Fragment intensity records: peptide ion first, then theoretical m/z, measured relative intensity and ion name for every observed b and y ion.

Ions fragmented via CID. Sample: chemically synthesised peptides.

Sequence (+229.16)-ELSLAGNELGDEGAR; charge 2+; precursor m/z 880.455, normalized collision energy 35
303.18 : 18 (y3)
359.21 : 28 (b1)
432.22 : 85 (y4)
472.30 : 24 (b2)
547.25 : 3 (y5)
559.33 : 38 (b3)
604.27 : 10 (y6)
644.81 : 6 (y13^2)
672.41 : 39 (b4)
701.35 : 2 (y14^2)
717.35 : 34 (y7)
743.45 : 48 (b5)
800.47 : 14 (b6)
846.40 : 8 (y8)
914.51 : 13 (b7)
960.44 : 9 (y9)
1017.46 : 48 (y10)
1043.56 : 38 (b8)
1088.50 : 50 (y11)
1156.64 : 19 (b9)
1201.58 : 21 (y12)
1213.66 : 7 (b10)
1288.61 : 37 (y13)
1328.69 : 100 (b11)
1401.70 : 29 (y14)
1457.73 : 20 (b12)
1514.75 : 2 (b13)
1585.79 : 11 (b14)

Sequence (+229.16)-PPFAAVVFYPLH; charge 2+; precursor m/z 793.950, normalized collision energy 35
269.16 : 2 (y2)
366.21 : 37 (y3)
529.28 : 18 (y4)
571.34 : 2 (b3)
630.84 : 2 (y11^2)
642.38 : 5 (b4)
676.35 : 9 (y5)
713.42 : 14 (b5)
775.41 : 12 (y6)
812.49 : 24 (b6)
874.48 : 2 (y7)
911.56 : 38 (b7)
1016.56 : 1 (y9)
1058.62 : 51 (b8)
1221.69 : 100 (b9)
1260.68 : 2 (y11)
1431.82 : 34 (b11)

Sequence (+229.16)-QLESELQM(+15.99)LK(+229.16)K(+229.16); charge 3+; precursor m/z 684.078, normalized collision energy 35
358.23 : 50 (b1)
367.27 : 19 (y2^2)
376.28 : 57 (y1)
423.81 : 31 (y3^2)
471.31 : 30 (b2)
497.33 : 10 (y4^2)
561.36 : 13 (y5^2)
600.36 : 61 (b3)
617.90 : 50 (y6^2)
687.39 : 9 (b4)
725.94 : 50 (y8^2)
733.53 : 31 (y2)
790.46 : 33 (y9^2)
816.43 : 100 (b5)
837.98 : 59 (b10^2)
846.62 : 69 (y3)
929.51 : 57 (b6)
993.65 : 6 (y4)
1057.57 : 30 (b7)
1121.71 : 3 (y5)
1204.61 : 3 (b8)
1317.69 : 3 (b9)
1674.95 : 3 (b10)

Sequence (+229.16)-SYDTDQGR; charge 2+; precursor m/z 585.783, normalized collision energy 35
175.12 : 6 (y1)
232.14 : 2 (y2)
317.20 : 5 (b1)
360.20 : 85 (y3)
427.69 : 1 (y7^2)
475.23 : 2 (y4)
480.27 : 4 (b2)
576.27 : 74 (y5)
595.29 : 49 (b3)
691.30 : 2 (y6)
696.34 : 3 (b4)
811.37 : 100 (b5)
854.36 : 3 (y7)
939.43 : 4 (b6)
996.45 : 6 (b7)

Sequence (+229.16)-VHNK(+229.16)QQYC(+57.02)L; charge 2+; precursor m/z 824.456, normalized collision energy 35
292.13 : 1 (y2)
329.24 : 22 (b1)
455.20 : 7 (y3)
466.30 : 16 (b2)
469.30 : 13 (b4^2)
533.33 : 43 (b5^2)
534.79 : 6 (y6^2)
580.34 : 16 (b3)
583.25 : 30 (y4)
591.81 : 4 (y7^2)
597.36 : 86 (b6^2)
660.34 : 42 (y8^2)
678.89 : 100 (b7^2)
711.31 : 7 (y5)
758.91 : 71 (b8^2)
937.60 : 13 (b4)
1065.66 : 15 (b5)
1068.57 : 20 (y6)
1182.61 : 37 (y7)
1193.72 : 8 (b6)
1319.67 : 51 (y8)
1356.78 : 3 (b7)

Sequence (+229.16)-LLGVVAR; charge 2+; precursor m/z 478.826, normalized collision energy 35
175.12 : 37 (y1)
246.16 : 3 (y2)
343.25 : 43 (b1)
345.22 : 5 (y3)
444.29 : 4 (y4)
456.34 : 29 (b2)
501.31 : 35 (y5)
513.36 : 22 (b3)
612.43 : 92 (b4)
614.40 : 74 (y6)
711.50 : 100 (b5)
782.53 : 71 (b6)

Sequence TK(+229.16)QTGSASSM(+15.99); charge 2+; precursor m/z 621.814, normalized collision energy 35
253.09 : 26 (y2)
340.12 : 28 (y3)
411.15 : 13 (y4)
416.74 : 2 (b6^2)
452.26 : 5 (b7^2)
459.31 : 22 (b2)
495.77 : 8 (b8^2)
498.19 : 10 (y5)
539.29 : 27 (b9^2)
555.21 : 17 (y6)
571.29 : 7 (y9^2)
587.37 : 31 (b3)
656.26 : 22 (y7)
688.42 : 23 (b4)
745.44 : 21 (b5)
784.31 : 20 (y8)
832.47 : 29 (b6)
903.51 : 100 (b7)
990.54 : 60 (b8)
1077.57 : 29 (b9)